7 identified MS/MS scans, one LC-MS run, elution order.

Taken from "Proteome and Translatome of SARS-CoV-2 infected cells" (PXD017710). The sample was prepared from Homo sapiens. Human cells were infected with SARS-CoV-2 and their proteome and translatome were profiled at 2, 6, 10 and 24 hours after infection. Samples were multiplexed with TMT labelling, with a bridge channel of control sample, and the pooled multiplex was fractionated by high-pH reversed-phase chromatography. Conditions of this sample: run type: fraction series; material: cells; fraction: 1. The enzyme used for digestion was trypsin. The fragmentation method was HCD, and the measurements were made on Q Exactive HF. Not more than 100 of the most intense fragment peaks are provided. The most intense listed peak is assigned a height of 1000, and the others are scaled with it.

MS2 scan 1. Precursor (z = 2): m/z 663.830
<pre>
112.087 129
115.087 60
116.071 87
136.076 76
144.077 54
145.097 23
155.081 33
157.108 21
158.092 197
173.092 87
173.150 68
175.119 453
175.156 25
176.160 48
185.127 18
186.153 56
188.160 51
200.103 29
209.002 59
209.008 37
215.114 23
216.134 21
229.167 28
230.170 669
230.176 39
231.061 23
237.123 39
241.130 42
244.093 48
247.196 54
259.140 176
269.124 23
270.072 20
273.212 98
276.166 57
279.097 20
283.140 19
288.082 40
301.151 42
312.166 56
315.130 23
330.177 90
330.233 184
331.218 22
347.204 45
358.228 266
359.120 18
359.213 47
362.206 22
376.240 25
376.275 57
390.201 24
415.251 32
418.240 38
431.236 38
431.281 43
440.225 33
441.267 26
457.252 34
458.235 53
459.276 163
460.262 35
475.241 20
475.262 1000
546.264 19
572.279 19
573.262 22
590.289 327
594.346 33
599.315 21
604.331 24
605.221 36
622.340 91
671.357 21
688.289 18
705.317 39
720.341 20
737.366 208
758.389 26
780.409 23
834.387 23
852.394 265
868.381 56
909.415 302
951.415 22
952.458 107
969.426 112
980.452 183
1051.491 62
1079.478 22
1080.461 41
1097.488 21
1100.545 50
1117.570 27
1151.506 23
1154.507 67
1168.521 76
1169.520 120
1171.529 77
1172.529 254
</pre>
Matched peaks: [(175.12, "y1 +R"), (276.17, "y2 +T"), (347.20, "y3 +A"), (418.24, "y4 +A"), (475.26, "y5 +G"), (590.29, "y6 +D"), (705.32, "y7 +D"), (868.38, "y8 +Y"), (969.43, "y9 +T"), (358.23, "b1 +(+229.16)-Q"), (459.28, "b2 +T"), (622.34, "b3 +Y"), (737.37, "b4 +D"), (852.39, "b5 +D"), (909.42, "b6 +G"), (980.45, "b7 +A"), (1051.49, "b8 +A"), (157.11, "y1-H2O"), (158.09, "y1-NH3"), (259.14, "y2-NH3"), (330.18, "y3-NH3"), (457.25, "y5-H2O"), (458.24, "y5-NH3"), (572.28, "y6-H2O"), (573.26, "y6-NH3"), (688.29, "y7-NH3"), (951.42, "y9-H2O"), (441.27, "b2-H2O"), (604.33, "b3-H2O"), (720.34, "b4-NH3"), (834.39, "b5-H2O"), (330.23, "a1"), (431.28, "a2"), (594.35, "a3"), (952.46, "a7"), (145.10, "internal AT-CO"), (155.08, "internal AT-H2O"), (173.09, "internal AT"), (200.10, "internal GAA"), (231.06, "internal DD"), (244.09, "internal DGA"), (279.10, "internal YD"), (288.08, "internal DDG"), (301.15, "internal GAAT"), (315.13, "internal DGAA"), (359.12, "internal DDGA"), (112.09, "imm. R-NH3"), (136.08, "imm. Y"), (230.17, "whole tag")]
Putative IDs:
  (+229.16)-QTYDDGAATR (0.99)
Modified residues: a TMT 6/10/11-plex tag on the N-terminus | Explained intensity: 72% | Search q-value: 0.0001

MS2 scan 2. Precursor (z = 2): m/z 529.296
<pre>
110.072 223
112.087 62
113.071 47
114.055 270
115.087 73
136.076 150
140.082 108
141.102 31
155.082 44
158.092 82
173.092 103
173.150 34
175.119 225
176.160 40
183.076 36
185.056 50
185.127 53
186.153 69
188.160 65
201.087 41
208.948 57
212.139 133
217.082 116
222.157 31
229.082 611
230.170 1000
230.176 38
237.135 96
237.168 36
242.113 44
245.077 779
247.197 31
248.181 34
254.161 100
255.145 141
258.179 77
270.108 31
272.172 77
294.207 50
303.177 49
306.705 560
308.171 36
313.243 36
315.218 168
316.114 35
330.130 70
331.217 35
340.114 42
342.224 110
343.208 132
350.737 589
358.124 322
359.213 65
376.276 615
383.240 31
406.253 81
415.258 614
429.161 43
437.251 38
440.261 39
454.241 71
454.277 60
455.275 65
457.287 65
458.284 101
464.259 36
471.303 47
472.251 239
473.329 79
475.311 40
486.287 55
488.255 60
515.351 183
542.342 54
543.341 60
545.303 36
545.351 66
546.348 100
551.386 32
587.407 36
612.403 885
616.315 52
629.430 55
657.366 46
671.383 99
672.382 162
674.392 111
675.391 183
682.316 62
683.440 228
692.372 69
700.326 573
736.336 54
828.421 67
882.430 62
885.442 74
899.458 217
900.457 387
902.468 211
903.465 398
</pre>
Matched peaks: [(376.28, "y1 +K(+229.16)"), (629.43, "y3 +PR"), (350.74, "y4++ +A"), (415.26, "y5++ +E"), (114.06, "b1 +(+42.01)-A"), (229.08, "b2 +D"), (358.12, "b3 +E"), (429.16, "b4 +A"), (682.32, "b6 +PR"), (515.35, "y2-NH3"), (612.40, "y3-NH3"), (683.44, "y4-NH3"), (342.22, "y4-NH3++"), (406.25, "y5-H2O++"), (464.26, "y6-NH3++"), (340.11, "b3-H2O"), (201.09, "a2"), (330.13, "a3"), (316.11, "internal DEA"), (454.24, "internal EAPR"), (112.09, "imm. R-NH3"), (230.17, "whole tag")]
Putative IDs:
  (+42.01)-ADEAPRK(+229.16) (0.98)
Modified residues: acetylation on the N-terminus and a TMT 6/10/11-plex tag on K7 | Explained intensity: 42% | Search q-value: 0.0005

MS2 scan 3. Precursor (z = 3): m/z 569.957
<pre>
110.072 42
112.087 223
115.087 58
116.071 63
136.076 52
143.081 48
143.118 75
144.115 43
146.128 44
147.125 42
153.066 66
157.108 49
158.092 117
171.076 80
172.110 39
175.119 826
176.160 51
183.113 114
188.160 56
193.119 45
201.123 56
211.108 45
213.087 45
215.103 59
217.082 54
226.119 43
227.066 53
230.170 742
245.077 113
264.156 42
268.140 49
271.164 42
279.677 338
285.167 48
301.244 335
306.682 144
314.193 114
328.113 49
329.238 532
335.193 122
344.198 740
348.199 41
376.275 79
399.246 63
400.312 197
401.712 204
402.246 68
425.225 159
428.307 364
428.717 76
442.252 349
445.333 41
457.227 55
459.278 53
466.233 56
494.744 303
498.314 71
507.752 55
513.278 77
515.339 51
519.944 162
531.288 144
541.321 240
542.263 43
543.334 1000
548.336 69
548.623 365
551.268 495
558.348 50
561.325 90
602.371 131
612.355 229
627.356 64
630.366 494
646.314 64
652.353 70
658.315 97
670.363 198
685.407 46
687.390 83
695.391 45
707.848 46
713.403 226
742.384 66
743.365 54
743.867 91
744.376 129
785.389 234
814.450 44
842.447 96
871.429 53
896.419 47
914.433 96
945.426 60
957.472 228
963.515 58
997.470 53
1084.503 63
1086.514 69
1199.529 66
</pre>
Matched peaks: [(175.12, "y1 +R"), (459.28, "y3 +QR"), (558.35, "y4 +V"), (279.68, "y4++"), (687.39, "y5 +E"), (344.20, "y5++"), (401.71, "y6++ +D"), (466.23, "y7++ +E"), (329.24, "b1 +(+229.16)-V"), (428.31, "b2 +V"), (543.33, "b3 +D"), (630.37, "b4 +S"), (157.11, "y1-H2O"), (158.09, "y1-NH3"), (314.19, "y2-NH3"), (442.25, "y3-NH3"), (541.32, "y4-NH3"), (271.16, "y4-NH3++"), (670.36, "y5-NH3"), (335.19, "y5-H2O++"), (785.39, "y6-NH3"), (914.43, "y7-NH3"), (457.23, "y7-H2O++"), (612.36, "b4-H2O"), (713.40, "b5-CH4SO"), (842.45, "b6-CH4SO"), (957.47, "b7-CH4SO"), (1086.51, "b8-CH4SO"), (301.24, "a1"), (400.31, "a2"), (515.34, "a3"), (602.37, "a4"), (548.62, "precursor-CH4SO+++"), (215.10, "internal VD"), (217.08, "internal ED-CO"), (227.07, "internal ED-H2O"), (245.08, "internal ED"), (285.17, "internal QR"), (513.28, "internal EVQR"), (112.09, "imm. R-NH3"), (230.17, "whole tag")]
Putative IDs:
  (+229.16)-VVDSM(+15.99)EDEVQRR (0.99)
Modified residues: a TMT 6/10/11-plex tag on the N-terminus and oxidation on M5 | Explained intensity: 68% | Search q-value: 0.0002

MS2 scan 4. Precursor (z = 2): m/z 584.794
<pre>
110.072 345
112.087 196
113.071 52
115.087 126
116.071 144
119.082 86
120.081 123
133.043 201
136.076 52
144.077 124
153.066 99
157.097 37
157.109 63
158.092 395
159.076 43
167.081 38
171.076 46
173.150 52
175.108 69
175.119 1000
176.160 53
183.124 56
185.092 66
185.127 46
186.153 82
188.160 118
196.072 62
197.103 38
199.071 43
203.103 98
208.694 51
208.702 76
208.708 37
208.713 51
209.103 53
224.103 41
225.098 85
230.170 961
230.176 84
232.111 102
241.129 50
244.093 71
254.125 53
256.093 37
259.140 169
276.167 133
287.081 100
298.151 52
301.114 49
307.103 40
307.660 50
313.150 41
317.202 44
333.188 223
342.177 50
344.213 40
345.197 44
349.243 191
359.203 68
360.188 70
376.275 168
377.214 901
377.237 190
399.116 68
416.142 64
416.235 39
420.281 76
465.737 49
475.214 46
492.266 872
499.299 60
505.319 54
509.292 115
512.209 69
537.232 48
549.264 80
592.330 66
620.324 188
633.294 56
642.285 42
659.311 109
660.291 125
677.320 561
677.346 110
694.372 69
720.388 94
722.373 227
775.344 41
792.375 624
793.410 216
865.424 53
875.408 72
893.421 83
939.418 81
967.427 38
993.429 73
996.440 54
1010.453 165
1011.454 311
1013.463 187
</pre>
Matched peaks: [(175.12, "y1 +R"), (276.17, "y2 +T"), (377.21, "y3 +T"), (549.26, "y5 +GD"), (677.32, "y6 +Q"), (377.24, "b1 +(+229.16)-F"), (492.27, "b2 +D"), (620.32, "b3 +Q"), (677.35, "b4 +G"), (792.38, "b5 +D"), (893.42, "b6 +T"), (157.11, "y1-H2O"), (158.09, "y1-NH3"), (259.14, "y2-NH3"), (359.20, "y3-H2O"), (360.19, "y3-NH3"), (475.21, "y4-NH3"), (659.31, "y6-H2O"), (660.29, "y6-NH3"), (775.34, "b5-NH3"), (875.41, "b6-H2O"), (349.24, "a1"), (592.33, "a3"), (865.42, "a6"), (175.11, "internal TT-CO"), (185.09, "internal TT-H2O"), (203.10, "internal TT"), (244.09, "internal DQ"), (301.11, "internal DQG"), (416.14, "internal DQGD"), (112.09, "imm. R-NH3"), (120.08, "imm. F"), (230.17, "whole tag")]
Putative IDs:
  (+229.16)-FDQGDTTR (0.99)
Modified residues: a TMT 6/10/11-plex tag on the N-terminus | Explained intensity: 58% | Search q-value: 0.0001

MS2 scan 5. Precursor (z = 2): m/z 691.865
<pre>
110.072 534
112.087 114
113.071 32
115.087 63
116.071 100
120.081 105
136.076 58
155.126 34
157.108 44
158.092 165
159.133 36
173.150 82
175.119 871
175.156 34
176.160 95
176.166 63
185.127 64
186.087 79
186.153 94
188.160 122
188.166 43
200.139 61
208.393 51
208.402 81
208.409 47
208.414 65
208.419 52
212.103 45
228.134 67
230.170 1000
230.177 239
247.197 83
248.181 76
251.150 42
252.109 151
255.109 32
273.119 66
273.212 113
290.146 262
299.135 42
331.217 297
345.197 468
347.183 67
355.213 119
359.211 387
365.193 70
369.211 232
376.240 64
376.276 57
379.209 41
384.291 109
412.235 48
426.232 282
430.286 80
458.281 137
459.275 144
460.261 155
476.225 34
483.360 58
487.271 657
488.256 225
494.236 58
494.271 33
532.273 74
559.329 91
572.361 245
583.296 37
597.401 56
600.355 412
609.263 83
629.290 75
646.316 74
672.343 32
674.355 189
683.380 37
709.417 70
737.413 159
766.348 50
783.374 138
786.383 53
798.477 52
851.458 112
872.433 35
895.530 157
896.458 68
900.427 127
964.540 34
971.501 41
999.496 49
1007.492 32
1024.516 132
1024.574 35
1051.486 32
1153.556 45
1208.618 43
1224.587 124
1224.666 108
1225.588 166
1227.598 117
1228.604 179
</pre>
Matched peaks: [(175.12, "y1 +R"), (290.15, "y2 +D"), (532.27, "y4 +LE"), (646.32, "y5 +N"), (783.37, "y6 +H"), (896.46, "y7 +I"), (1024.52, "y8 +Q"), (359.21, "b1 +(+229.16)-E"), (487.27, "b2 +Q"), (600.36, "b3 +I"), (737.41, "b4 +H"), (369.21, "b4++"), (851.46, "b5 +N"), (426.23, "b5++"), (964.54, "b6 +L"), (1208.62, "b8 +ED"), (157.11, "y1-H2O"), (158.09, "y1-NH3"), (273.12, "y2-NH3"), (629.29, "y5-NH3"), (766.35, "y6-NH3"), (1007.49, "y8-NH3"), (331.22, "a1"), (459.28, "a2"), (572.36, "a3"), (709.42, "a4"), (200.14, "internal NL-CO"), (228.13, "internal NL"), (251.15, "internal IH"), (252.11, "internal HN"), (365.19, "internal IHN"), (379.21, "internal QIH"), (494.24, "internal HNLE"), (110.07, "imm. H"), (112.09, "imm. R-NH3"), (230.17, "whole tag")]
Putative IDs:
  (+229.16)-EQIHNLEDR (0.99)
Modified residues: a TMT 6/10/11-plex tag on the N-terminus | Explained intensity: 57% | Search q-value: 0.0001

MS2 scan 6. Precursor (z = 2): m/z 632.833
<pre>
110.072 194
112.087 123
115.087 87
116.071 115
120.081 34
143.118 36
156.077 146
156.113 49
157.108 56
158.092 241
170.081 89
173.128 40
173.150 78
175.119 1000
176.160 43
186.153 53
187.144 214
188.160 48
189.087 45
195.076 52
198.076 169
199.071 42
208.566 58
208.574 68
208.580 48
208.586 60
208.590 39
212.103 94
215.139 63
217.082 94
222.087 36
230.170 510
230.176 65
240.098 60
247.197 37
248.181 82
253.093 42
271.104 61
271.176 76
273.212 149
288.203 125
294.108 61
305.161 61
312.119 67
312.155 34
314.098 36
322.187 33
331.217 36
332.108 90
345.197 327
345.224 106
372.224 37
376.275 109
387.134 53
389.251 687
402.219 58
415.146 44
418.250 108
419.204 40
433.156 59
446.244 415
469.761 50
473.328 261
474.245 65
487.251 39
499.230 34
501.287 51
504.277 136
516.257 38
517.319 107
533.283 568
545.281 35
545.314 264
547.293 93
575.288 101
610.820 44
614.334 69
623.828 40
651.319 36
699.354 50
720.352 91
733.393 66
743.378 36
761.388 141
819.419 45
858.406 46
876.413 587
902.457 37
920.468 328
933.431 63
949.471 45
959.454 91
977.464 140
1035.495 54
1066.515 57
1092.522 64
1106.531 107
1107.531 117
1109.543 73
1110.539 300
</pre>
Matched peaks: [(175.12, "y1 +R"), (288.20, "y2 +I"), (389.25, "y3 +T"), (504.28, "y4 +D"), (720.35, "y6 +SE"), (819.42, "y7 +V"), (920.47, "y8 +T"), (345.20, "b1 +(+229.16)-D"), (446.24, "b2 +T"), (545.31, "b3 +V"), (761.39, "b5 +SE"), (876.41, "b6 +D"), (977.46, "b7 +T"), (157.11, "y1-H2O"), (158.09, "y1-NH3"), (271.18, "y2-NH3"), (372.22, "y3-NH3"), (487.25, "y4-NH3"), (902.46, "y8-H2O"), (614.33, "b4-H2O"), (743.38, "b5-H2O"), (858.41, "b6-H2O"), (959.45, "b7-H2O"), (418.25, "a2"), (517.32, "a3"), (733.39, "a5"), (949.47, "a7"), (623.83, "precursor-H2O++"), (187.14, "internal TI-CO"), (189.09, "internal SE-CO"), (199.07, "internal SE-H2O"), (215.14, "internal TI"), (217.08, "internal SE"), (314.10, "internal SED-H2O"), (332.11, "internal SED"), (433.16, "internal SEDT"), (112.09, "imm. R-NH3"), (230.17, "whole tag")]
Putative IDs:
  (+229.16)-DTVSEDTIR (0.99)
Modified residues: a TMT 6/10/11-plex tag on the N-terminus | Explained intensity: 57% | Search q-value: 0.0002

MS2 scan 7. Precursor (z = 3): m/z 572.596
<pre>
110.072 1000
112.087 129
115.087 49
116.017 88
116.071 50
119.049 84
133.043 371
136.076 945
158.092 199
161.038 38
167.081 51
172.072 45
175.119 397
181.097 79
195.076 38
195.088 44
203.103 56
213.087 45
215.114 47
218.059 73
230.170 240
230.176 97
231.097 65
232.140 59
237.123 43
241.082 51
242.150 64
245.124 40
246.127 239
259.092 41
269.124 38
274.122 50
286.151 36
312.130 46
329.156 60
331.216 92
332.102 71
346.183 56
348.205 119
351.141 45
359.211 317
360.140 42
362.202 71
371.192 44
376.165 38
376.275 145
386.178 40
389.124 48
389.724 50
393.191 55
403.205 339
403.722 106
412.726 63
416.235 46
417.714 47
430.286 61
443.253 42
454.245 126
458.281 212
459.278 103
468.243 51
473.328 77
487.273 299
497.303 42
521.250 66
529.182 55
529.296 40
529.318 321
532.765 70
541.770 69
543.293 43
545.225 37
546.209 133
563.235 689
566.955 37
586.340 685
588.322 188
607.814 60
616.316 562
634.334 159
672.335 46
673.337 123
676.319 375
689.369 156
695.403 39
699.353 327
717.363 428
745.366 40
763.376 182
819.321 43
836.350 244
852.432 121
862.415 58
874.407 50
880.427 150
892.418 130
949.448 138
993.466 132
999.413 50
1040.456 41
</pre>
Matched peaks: [(175.12, "y1 +R"), (232.14, "y2 +G"), (346.18, "y3 +N"), (403.21, "y4 +G"), (563.24, "y5 +C(+57.02)"), (676.32, "y6 +I"), (836.35, "y7 +C(+57.02)"), (999.41, "y8 +Y"), (359.21, "b1 +(+229.16)-E"), (487.27, "b2 +Q"), (616.32, "b3 +E"), (717.36, "b4 +T"), (880.43, "b5 +Y"), (1040.46, "b6 +C(+57.02)"), (158.09, "y1-NH3"), (215.11, "y2-NH3"), (329.16, "y3-NH3"), (386.18, "y4-NH3"), (546.21, "y5-NH3"), (819.32, "y7-NH3"), (699.35, "b4-H2O"), (862.42, "b5-H2O"), (331.22, "a1"), (459.28, "a2"), (588.32, "a3"), (689.37, "a4"), (852.43, "a5"), (172.07, "internal GN"), (203.10, "internal ET-CO"), (213.09, "internal ET-H2O"), (218.06, "internal C(+57.02)G"), (231.10, "internal ET"), (246.13, "internal C(+57.02)I-CO"), (274.12, "internal C(+57.02)I"), (332.10, "internal C(+57.02)GN"), (389.12, "internal C(+57.02)GNG"), (112.09, "imm. R-NH3"), (133.04, "imm. C(cam)"), (136.08, "imm. Y"), (230.17, "whole tag")]
Putative IDs:
  (+229.16)-EQETYC(+57.02)IC(+57.02)GNGR (0.99)
Modified residues: a TMT 6/10/11-plex tag on the N-terminus, carbamidomethylation on C6 and carbamidomethylation on C8 | Explained intensity: 57% | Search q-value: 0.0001